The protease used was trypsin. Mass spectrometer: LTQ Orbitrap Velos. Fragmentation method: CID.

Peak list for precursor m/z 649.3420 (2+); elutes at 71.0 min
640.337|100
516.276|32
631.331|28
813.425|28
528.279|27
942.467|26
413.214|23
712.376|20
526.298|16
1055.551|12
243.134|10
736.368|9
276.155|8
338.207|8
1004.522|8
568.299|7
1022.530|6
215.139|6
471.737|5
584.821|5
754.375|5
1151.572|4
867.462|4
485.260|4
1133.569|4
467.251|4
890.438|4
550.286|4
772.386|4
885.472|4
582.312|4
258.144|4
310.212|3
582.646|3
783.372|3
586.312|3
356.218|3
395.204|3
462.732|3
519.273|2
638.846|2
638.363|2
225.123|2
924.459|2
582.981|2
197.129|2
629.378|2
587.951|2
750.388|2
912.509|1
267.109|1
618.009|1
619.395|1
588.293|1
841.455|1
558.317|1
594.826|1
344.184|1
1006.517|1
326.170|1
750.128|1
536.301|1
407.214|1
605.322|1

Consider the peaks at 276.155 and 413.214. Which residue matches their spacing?
Delta = 137.059; match: histidine (H) (residue mass 137.059).

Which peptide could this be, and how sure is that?
ELIETWIHEK, firm

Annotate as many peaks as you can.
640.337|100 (prec-H2O++)
516.276|32 (?)
631.331|28 (?)
813.425|28 (y6)
528.279|27 (y8++)
942.467|26 (y7)
413.214|23 (y3)
712.376|20 (y5)
526.298|16 (y4)
1055.551|12 (y8)
243.134|10 (b2)
736.368|9 (?)
276.155|8 (y2)
338.207|8 (b3-H2O)
1004.522|8 (b8-H2O)
568.299|7 (b5-H2O)
1022.530|6 (b8)
215.139|6 (a2)
471.737|5 (y7++)
584.821|5 (y9++)
754.375|5 (b6-H2O)
1151.572|4 (b9)
867.462|4 (b7-H2O)
485.260|4 (b4)
1133.569|4 (b9-H2O)
467.251|4 (b4-H2O)
890.438|4 (?)
550.286|4 (?)
772.386|4 (b6)
885.472|4 (b7)
582.312|4 (?)
258.144|4 (y2-H2O)
310.212|3 (?)
582.646|3 (?)
783.372|3 (?)
586.312|3 (b5)
356.218|3 (b3)
395.204|3 (y3-H2O)
462.732|3 (y7-H2O++)
519.273|2 (y8-H2O++)
638.846|2 (?)
638.363|2 (?)
225.123|2 (b2-H2O)
924.459|2 (y7-H2O)
582.981|2 (?)
197.129|2 (?)
629.378|2 (?)
587.951|2 (?)
750.388|2 (?)
912.509|1 (?)
267.109|1 (internal HE)
618.009|1 (?)
619.395|1 (?)
588.293|1 (?)
841.455|1 (?)
558.317|1 (a5)
594.826|1 (?)
344.184|1 (internal IET)
1006.517|1 (?)
326.170|1 (internal IET-H2O)
750.128|1 (?)
536.301|1 (?)
407.214|1 (y6++)
605.322|1 (?)

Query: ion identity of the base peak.
m/z 640.337 is prec-H2O++: the whole peptide after loss of water.

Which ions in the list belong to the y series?
y2, y3, y4, y5, y6, y7, y8 and y9.

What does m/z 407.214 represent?
m/z 407.214 is due to y6++, that is, the last 6 residues (TWIHEK), charge 2+.

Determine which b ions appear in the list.
b2, b3, b4, b5, b6, b7, b8 and b9.